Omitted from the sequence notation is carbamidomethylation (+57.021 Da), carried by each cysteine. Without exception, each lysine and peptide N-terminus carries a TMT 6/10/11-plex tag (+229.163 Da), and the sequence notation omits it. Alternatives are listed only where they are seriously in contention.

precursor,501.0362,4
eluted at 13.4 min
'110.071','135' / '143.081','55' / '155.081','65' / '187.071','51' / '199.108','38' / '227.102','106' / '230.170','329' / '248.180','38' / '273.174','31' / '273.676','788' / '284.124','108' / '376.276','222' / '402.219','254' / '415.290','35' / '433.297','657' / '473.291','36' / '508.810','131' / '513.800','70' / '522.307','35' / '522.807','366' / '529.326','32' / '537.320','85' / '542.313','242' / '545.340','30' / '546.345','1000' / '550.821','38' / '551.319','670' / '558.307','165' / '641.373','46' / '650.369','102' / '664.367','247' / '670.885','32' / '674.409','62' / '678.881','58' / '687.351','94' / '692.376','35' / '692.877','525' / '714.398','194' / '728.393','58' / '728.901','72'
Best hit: GDVGEKGPEGAP(ox)GK
How sure: good, 90%
Lower-ranked matches: n/a
Modifications: oxidation on P12; Precursor error: +0.5 ppm; Explained intensity: 85%; Bond coverage: 10 of 13; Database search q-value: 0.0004; Species: Homo sapiens; Neutral mass: 2000.116 Da
Interpreted peaks: 546.35 y(3), 273.68 y(3)++, 551.32 b(7)++, 433.30 y(2), 692.88 b(10)++, 522.81 b(6)++, 230.17 intact tag, 402.22 b(2), 664.37 b(9)++, 542.31 b(7)-H2O++, 376.28 y(1), 558.31 b(4), 284.12 int GPE, 227.10 int PE, 687.35 b(5), 728.90 b(11)++ M+1, 513.80 b(6)-H2O++, 155.08 int GP, 674.41 y(5), 728.39 b(11)++, 187.07 int GE, 199.11 int PE-CO, 473.29 a(3), 415.29 y(2)-H2O

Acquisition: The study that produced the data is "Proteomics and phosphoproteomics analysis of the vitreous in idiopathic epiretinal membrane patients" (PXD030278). The biological source of the sample is Homo sapiens. Conditions of this sample: material: vitreous humor. The peptides come from proteins digested with trypsin. Setup: Orbitrap Exploris 480, HCD.